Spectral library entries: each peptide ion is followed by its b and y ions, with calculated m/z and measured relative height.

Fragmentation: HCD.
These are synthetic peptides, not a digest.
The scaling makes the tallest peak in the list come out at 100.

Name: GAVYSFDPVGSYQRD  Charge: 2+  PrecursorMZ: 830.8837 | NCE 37
129.066 2 (b2)
228.134 21 (b3)
290.146 3 (y2)
418.204 2 (y3)
461.225 3 (y8²⁺)
581.268 5 (y4)
668.300 4 (y5)
725.321 17 (y6)
824.390 5 (y7)
921.442 100 (y8)
1036.469 9 (y9)
1183.538 5 (y10)
1270.570 11 (y11)
1433.633 4 (y12)

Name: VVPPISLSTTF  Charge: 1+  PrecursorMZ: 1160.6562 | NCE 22
506.334 1 (b5)
593.366 2 (b6)
655.330 1 (y6)
706.450 9 (b7)
793.482 6 (b8)
894.529 6 (b9)
962.519 100 (y9)
995.577 10 (b10)

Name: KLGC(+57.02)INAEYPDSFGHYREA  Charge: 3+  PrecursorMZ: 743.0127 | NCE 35
242.186 16 (b2)
299.208 5 (b3)
338.164 34 (y5²⁺)
343.686 13 (b6²⁺)
366.675 31 (y6²⁺)
375.199 34 (y3)
379.205 19 (b7²⁺)
440.209 18 (y7²⁺)
459.238 19 (b4)
483.725 29 (y8²⁺)
538.262 69 (y4)
541.239 15 (y9²⁺)
572.323 19 (b5)
589.765 68 (y10²⁺)
671.297 13 (y11²⁺)
675.321 34 (y5)
686.365 24 (b6)
732.342 100 (y6)
748.348 3 (b13²⁺)
757.403 39 (b7)
879.411 32 (y7)
886.445 69 (b8)
966.443 68 (y8)
1049.508 23 (b9)
1081.470 35 (y9)
1178.522 79 (y10)
1341.586 6 (y11)

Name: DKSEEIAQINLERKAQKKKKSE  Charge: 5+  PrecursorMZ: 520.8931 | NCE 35
148.060 17 (y1)
235.092 18 (y2)
244.129 14 (b2)
295.127 5 (b5²⁺)
331.161 5 (b3)
363.187 15 (y3)
374.240 2 (y6²⁺)
387.187 3 (b7²⁺)
453.940 3 (y11³⁺)
460.204 14 (b4)
473.788 5 (y8²⁺)
491.282 11 (y4)
491.635 5 (y12³⁺)
529.649 38 (y13³⁺)
567.344 85 (y14³⁺)
589.246 91 (b5)
610.030 55 (y15³⁺)
615.886 9 (y10²⁺)
619.377 9 (y5)
633.709 100 (y16³⁺)
671.404 5 (y17³⁺)
680.407 11 (y11²⁺)
702.330 29 (b6)
736.949 12 (y12²⁺)
747.472 5 (y6)
773.368 6 (b7)
793.970 43 (y13²⁺)
850.513 29 (y14²⁺)
875.531 2 (y7)
914.542 3 (y15²⁺)
950.060 2 (y16²⁺)